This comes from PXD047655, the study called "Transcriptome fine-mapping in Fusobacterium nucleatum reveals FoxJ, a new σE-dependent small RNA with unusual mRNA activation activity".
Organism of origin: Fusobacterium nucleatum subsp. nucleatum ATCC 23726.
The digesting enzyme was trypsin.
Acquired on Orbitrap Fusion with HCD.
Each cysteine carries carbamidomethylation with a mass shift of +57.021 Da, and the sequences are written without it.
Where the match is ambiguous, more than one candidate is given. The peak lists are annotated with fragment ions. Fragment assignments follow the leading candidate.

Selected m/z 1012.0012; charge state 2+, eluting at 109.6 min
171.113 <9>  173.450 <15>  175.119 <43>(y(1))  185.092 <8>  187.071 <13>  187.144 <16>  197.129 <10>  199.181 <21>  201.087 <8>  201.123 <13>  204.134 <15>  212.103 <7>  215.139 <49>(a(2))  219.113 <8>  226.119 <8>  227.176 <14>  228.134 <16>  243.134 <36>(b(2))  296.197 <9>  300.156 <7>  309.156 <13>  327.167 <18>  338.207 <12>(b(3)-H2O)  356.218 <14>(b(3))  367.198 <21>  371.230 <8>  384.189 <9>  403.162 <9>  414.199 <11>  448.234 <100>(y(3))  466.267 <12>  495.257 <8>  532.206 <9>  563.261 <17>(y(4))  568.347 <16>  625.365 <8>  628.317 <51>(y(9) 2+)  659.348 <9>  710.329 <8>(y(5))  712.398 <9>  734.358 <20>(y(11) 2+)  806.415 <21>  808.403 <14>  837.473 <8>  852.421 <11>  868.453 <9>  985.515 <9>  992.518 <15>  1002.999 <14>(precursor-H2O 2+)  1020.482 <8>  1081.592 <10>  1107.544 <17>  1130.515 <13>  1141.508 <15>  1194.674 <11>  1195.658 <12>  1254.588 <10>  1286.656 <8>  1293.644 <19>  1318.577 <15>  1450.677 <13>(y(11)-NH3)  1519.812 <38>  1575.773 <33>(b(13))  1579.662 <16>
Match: EILAEPDFREIFN(deam)CIR
Conf.: 0.99
Chemical formula: C90H139N23O28S; Theoretical neutral mass: 2021.9881 Da; Error: -0.1 ppm; Intensity explained: 39%; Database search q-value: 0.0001; Source protein: Putative iron-sulfur cluster-binding protein (HMPREF0397_1653, D5REL8); Taxon: Fusobacterium nucleatum; Neutral mass: 2021.988 Da; Stretches of unproven order: E1-I2, A4-E5, P6-D7, F8-I11, C14-I15